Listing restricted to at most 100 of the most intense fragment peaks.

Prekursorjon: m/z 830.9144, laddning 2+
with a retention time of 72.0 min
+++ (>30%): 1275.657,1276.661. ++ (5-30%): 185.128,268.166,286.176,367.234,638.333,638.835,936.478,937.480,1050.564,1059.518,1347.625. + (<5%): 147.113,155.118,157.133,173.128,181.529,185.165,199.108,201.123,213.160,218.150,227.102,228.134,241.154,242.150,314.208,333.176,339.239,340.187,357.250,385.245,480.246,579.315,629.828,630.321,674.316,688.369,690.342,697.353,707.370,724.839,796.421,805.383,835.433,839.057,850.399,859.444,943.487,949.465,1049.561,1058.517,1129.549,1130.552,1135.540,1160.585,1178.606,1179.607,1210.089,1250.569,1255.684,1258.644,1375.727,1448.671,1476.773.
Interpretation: IVTPDWVLDC(+57.02)VSEK - fairly high
Theoretical neutral mass: 1659.8178 Da
Error: -2.1 ppm
Intensity explained: 8%
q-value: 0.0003
From protein: PAX-interacting protein 1 (PAXIP1, Q6ZW49)
Protein positions: 160-173
Order not shown by the fragments: I1-V2, L8-E13
Fragment annotation:
y(11): 1347.625
y(11)^2: 674.316
y(7): 850.399
y(12)^2: 724.839
b(2): 213.160
y(9): 1135.540
y(12): 1448.671
a(2): 185.165
y(8): 949.465
y(1): 147.113
b(3): 314.208
y(10): 1250.569
Looks chimeric with: ALTVPELTQQVFDAK/2 at m/z 830.45, with b(2) 185.128, y(2) 218.150, b(3) 286.176, y(3) 333.176, b(4) 385.245, y(4) 480.246, y(5) 579.315, y(6) 707.370, y(7) 835.433, y(8) 936.478, y(9) 1049.561, y(10) 1178.606, y(11) 1275.657

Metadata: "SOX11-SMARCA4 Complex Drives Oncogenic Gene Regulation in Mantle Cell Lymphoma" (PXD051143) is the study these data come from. Material from Homo sapiens was analysed. Experimental condition: strain: JVM2; material: nuclear protein extract; genotype: BioID2 only (control); treatment: doxycycline 0.1 ug/mL and biotin 50 uM; time: 24 h; extract: streptavidin pull-down of biotinylated proteins. The enzyme used for digestion was trypsin. For these measurements the instrument was Orbitrap Fusion Lumos and fragmentation was done by HCD.